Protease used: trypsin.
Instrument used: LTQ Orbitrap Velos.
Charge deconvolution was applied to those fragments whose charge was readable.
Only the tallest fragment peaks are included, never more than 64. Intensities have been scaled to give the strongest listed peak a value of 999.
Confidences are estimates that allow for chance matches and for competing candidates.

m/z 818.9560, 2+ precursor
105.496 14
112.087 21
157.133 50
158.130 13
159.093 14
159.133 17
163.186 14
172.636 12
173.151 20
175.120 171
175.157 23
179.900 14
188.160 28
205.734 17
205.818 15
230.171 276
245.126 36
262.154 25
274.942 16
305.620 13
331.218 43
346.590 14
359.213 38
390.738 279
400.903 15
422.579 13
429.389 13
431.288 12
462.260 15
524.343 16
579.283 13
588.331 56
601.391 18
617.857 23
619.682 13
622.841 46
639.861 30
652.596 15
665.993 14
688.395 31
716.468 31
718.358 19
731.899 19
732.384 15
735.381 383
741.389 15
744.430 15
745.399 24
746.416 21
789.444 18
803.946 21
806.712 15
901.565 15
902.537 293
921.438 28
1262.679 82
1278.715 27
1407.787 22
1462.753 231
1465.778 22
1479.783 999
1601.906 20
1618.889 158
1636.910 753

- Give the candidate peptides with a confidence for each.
  (+229.16)-EK(+229.16)ADWSSLSR - confident

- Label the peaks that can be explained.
  175.120,y1
262.154,y2
462.260,y4
735.381,y6
921.438,y8
1278.715,y9
639.861,y9++
359.213,b1
716.468,b2
902.537,b4
588.331,b6++
1262.679,b7
688.395,b8++
731.899,b9++
245.126,y2-NH3
718.358,y6-NH3
622.841,b7-H2O++
331.218,a1
1636.910,prec
112.087,immonium R-NH3
159.093,immonium W
230.171,tag ion

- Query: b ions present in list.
  b1, b2, b4, b6, b7, b8 and b9.

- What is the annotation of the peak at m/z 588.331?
  You are looking at b6++ at m/z 588.331, which corresponds to the first 6 residues (EKADWS), charge 2+.